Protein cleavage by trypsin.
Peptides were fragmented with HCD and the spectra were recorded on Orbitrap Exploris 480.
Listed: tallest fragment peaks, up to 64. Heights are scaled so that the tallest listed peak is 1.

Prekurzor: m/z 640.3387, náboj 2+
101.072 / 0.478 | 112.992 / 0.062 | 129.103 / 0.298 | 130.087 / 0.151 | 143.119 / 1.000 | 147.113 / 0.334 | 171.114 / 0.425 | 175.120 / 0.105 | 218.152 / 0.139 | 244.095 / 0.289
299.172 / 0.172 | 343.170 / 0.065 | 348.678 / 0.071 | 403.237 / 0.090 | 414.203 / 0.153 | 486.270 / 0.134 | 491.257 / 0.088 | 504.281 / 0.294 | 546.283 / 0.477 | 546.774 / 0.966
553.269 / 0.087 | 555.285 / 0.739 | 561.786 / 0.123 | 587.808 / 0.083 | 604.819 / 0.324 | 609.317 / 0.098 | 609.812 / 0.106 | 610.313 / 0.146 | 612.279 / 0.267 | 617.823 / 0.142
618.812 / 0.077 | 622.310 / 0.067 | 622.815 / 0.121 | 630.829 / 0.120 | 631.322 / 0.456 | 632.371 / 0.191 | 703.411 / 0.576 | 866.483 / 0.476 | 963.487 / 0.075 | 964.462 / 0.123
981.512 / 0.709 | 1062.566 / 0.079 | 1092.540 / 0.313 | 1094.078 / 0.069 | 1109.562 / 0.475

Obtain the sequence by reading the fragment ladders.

For precursor m/z 640.3387 and charge 2+: neutral mass 1278.663 Da.

Beginning at water plus a proton (19.018), read the y ions from the C-terminus:
y1 147.113: +128.095 = K
y2 218.152: +71.039 = A
y4 403.237: +185.085 = possibly A + N, or G + Q (order not shown)
y5 504.281: +101.044 = T
y6 632.371: +128.090 = K
y7 703.411: +71.040 = A
y8 866.483: +163.072 = Y
y9 981.512: +115.029 = D
y10 1109.562: +128.050 = Q
From: last y ion; to: whole peptide (MH+); difference: 170.11 = possibly A + V, or G + L/I (order not shown)

b ions read from the N-terminal end; the starting point is a proton (1.007):
b2 171.114: +170.107 = possibly A + V, or G + L/I (order not shown)
b3 299.172: +128.058 = Q
b4 414.203: +115.031 = D

These singly charged ions give only part of the sequence: <170.107>QDYAKT<185.085>AK.

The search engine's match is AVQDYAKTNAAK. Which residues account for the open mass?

170.107: AV, 170.106 by calculation
185.085: NA, 185.080 by calculation
Its calculated mass is 1278.657 Da, and the precursor gives 1278.663.

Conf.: confident
Matched peaks:
101.07: imm. Q
129.10: y1-H2O
130.09: y1-NH3
143.12: a2
147.11: y1
171.11: b2
218.15: y2
244.10: int. QD
299.17: b3
403.24: y4
414.20: b4
486.27: y5-H2O
491.26: y9++
504.28: y5
546.28: y10-H2O++
546.77: y10-NH3++
555.29: y10++
604.82: y11++
632.37: y6
703.41: y7
866.48: y8
963.49: y9-H2O
981.51: y9
1092.54: y10-NH3
1109.56: y10